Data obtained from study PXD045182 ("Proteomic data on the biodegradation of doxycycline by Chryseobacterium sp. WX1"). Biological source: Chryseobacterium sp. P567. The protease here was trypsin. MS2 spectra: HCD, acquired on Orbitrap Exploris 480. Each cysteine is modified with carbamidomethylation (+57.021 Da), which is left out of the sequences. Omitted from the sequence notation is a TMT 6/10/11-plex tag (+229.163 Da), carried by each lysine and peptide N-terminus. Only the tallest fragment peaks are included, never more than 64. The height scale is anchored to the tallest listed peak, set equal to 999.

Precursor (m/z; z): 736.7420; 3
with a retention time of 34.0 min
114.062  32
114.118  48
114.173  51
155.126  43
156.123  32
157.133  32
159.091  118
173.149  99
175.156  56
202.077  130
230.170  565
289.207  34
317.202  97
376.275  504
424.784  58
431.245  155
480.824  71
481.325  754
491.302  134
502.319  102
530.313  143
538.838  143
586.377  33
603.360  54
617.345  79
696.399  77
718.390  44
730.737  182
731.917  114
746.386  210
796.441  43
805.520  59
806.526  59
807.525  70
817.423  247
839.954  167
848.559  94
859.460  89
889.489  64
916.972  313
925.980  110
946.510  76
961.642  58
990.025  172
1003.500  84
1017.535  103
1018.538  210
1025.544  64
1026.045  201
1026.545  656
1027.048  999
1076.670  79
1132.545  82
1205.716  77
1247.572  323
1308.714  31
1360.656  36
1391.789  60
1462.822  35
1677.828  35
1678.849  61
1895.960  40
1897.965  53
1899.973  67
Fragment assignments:
  159.09 W immonium
  230.17 tag ion
  289.21 a1
  317.20 b1
  376.28 y1
  424.78 y3++
  431.25 b2
  481.33 y4++
  491.30 y2
  538.84 y5++
  586.38 internal-DIK
  603.36 y6++
  696.40 y7++
  718.39 a5
  730.74 p-H2O+++
  731.92 y8++
  746.39 b5
  817.42 b6
  848.56 y3
  859.46 b11++
  889.49 y11++
  916.97 b12++
  946.51 y12++
  961.64 y4
  1003.50 b7
  1076.67 y5
  1132.55 b8
  1205.72 y6
  1247.57 b9
  1360.66 b10
  1391.79 y7
  1462.82 y8
Sequence: SNISDAWEDIKDK, near certain
Precursor error: -0.0 ppm
Bond coverage: 10 of 12
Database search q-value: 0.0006
Source protein: Uncharacterized protein (EG352_07930, A0AAD0YV16)
Location: 63-75
Precursor neutral mass: 2207.204 Da
Stretches of unproven order: I3-D5